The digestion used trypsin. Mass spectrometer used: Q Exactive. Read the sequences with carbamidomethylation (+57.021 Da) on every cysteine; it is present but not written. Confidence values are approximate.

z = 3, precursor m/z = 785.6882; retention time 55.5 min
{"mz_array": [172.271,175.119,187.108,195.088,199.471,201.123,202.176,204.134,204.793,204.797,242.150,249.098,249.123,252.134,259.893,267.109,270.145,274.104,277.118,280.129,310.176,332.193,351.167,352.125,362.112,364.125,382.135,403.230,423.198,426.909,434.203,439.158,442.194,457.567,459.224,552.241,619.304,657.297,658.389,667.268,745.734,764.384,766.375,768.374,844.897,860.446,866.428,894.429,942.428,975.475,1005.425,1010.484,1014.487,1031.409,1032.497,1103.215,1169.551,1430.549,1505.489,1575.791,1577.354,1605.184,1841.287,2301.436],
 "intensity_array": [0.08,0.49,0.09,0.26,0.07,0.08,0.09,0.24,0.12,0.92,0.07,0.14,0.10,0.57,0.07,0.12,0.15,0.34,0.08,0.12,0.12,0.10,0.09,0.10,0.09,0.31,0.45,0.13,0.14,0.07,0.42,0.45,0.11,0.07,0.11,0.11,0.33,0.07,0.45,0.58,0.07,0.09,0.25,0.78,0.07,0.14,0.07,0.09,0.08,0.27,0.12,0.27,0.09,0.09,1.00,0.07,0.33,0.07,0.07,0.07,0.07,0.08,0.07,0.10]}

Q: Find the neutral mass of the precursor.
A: The neutral mass is 2354.043 Da, from (m/z − 1.00728) × 3.

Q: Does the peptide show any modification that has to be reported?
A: The answer is no.

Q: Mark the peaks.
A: [(175.119, "y1"), (658.389, "y5"), (860.446, "y7"), (975.475, "y8"), (1032.497, "y9"), (1169.551, "y10"), (844.897, "y15^2"), (382.135, "b3"), (439.158, "b4"), (552.241, "b5"), (667.268, "b6"), (1014.487, "y9-H2O"), (364.125, "b3-H2O"), (1005.425, "b10-H2O"), (423.198, "internal HGID"), (657.297, "internal PTGTYH")]

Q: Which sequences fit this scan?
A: DEHGIDPTGTYHGDSDLQLER
Confidence in the match: firm, 99%

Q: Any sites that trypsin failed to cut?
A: Missed sites: 0.

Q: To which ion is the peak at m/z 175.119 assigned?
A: m/z 175.119, ion y1, the last residue (R), charge 1+.

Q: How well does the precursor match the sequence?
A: Theoretical m/z 785.6876; mass error +0.7 ppm.

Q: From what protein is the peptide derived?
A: Tubulin beta chain (bPT2, A0A1Q9ESU8, Symbiodinium microadriaticum), residues 1810 to 1830 (shared; other genes: 5).